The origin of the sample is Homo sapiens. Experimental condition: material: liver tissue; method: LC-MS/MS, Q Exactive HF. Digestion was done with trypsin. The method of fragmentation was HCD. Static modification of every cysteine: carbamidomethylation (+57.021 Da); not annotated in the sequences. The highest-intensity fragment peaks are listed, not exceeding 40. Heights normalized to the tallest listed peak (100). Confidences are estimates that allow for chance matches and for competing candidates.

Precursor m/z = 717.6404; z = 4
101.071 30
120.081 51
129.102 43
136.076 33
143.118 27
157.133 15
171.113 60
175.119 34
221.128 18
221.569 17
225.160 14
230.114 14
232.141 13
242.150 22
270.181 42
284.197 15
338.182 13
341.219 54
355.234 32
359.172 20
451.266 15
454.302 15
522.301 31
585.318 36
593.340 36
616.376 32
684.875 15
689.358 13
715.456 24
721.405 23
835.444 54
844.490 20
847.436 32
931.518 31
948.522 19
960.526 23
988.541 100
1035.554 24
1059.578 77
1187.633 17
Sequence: VAVAIPNRPPDAVLTDTTSLNQAALYR at M+1
Posterior probability: 0.80
Other contenders: VAVAIPN(+0.98)RPPDAVLTDTTSLNQAALYR, 0.10
A deamidated peptide is hard to tell from a heavier isotope of the unmodified one.
Protein match: Peroxisomal multifunctional enzyme type 2 (HSD17B4, P51659) | Protein's organism: Homo sapiens | Observed mass: 2866.532 Da (M+1 peak)
Labelled peaks (first sequence):
101.071 30 imm(Q)
120.081 51 ?
129.102 43 ?
136.076 33 imm(Y)
143.118 27 a2
157.133 15 ?
171.113 60 b2
175.119 34 y1
221.128 18 ?
221.569 17 ?
225.160 14 ?
230.114 14 ?
232.141 13 ?
242.150 22 internal AVA
270.181 42 b3
284.197 15 internal VAI
338.182 13 y2
341.219 54 b4
355.234 32 internal AVAI
359.172 20 ?
451.266 15 y3
454.302 15 b5
522.301 31 y4
585.318 36 ?
593.340 36 y5
616.376 32 ?
684.875 15 ?
689.358 13 ?
715.456 24 ?
721.405 23 y6
835.444 54 y7
844.490 20 ?
847.436 32 ?
931.518 31 ?
948.522 19 y8
960.526 23 ?
988.541 100 ?
1035.554 24 y9
1059.578 77 ?
1187.633 17 ?